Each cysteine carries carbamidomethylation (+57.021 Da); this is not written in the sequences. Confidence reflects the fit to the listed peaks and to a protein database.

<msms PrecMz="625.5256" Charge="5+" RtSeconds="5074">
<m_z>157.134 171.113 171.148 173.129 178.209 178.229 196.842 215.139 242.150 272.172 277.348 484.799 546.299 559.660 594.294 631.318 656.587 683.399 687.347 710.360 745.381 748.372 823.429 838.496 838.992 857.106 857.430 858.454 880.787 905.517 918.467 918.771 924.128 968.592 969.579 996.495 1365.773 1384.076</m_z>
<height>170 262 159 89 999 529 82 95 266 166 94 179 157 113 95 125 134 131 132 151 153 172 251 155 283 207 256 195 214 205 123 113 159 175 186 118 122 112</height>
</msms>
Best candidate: VAAIEATGAVIHFGNGK[GG]SVDDVLSHFAQR
P(correct): 0.90
Mods: a diglycine remnant of ubiquitin on K17 | Theoretical neutral mass: 3122.5897 Da | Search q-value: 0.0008 | From protein: Dynein axonemal assembly factor 5 (DNAAF5, Q86Y56) | Position in protein: 225-253 | Taxon: Homo sapiens | Neutral mass: 3122.592 Da
Identified fragments: 171.113 b2+, 242.150 b3+, 594.294 y10++, 687.347 y12++, 745.381 y6+, 823.429 y22+++, 857.106 y23+++, 858.454 y7+, 880.787 y24+++

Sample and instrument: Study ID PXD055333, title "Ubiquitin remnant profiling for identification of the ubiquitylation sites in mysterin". The analysed material came from Homo sapiens. Recorded for this sample: strain: HEK293T; material: cells; genotype: mysterin RZ finger mutant (H4509A) overexpression; extract: K-ε-GG ubiquitin remnant peptide enrichment. The protease here was trypsin. Acquisition: HCD on Orbitrap Fusion Lumos.